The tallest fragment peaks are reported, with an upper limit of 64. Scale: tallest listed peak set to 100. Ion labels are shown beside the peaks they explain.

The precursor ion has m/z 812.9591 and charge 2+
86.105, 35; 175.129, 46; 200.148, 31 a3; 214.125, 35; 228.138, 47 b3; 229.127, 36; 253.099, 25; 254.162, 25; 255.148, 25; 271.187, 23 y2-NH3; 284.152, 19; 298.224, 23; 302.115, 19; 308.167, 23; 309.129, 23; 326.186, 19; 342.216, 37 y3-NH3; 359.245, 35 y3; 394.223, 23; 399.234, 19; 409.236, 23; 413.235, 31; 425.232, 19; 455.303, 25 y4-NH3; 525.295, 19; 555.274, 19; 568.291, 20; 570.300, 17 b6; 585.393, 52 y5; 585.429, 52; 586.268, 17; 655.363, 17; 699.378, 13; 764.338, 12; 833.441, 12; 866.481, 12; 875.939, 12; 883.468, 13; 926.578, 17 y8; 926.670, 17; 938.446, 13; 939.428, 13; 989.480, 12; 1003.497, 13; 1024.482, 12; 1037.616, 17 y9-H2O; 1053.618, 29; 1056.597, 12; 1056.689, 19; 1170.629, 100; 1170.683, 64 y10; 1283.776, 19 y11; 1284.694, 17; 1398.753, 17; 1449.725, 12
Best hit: GAVNIDEILDLLAIR - 99%
PTMs: none | Chemical formula: C72H125N19O23 | Share of listed intensity explained: 28% | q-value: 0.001 | Residues the ladder does not order: G1-V3, I8-D10, A13-R15

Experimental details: Sample details: organism: Helicobacter pylori. Proteins were proteolysed with trypsin.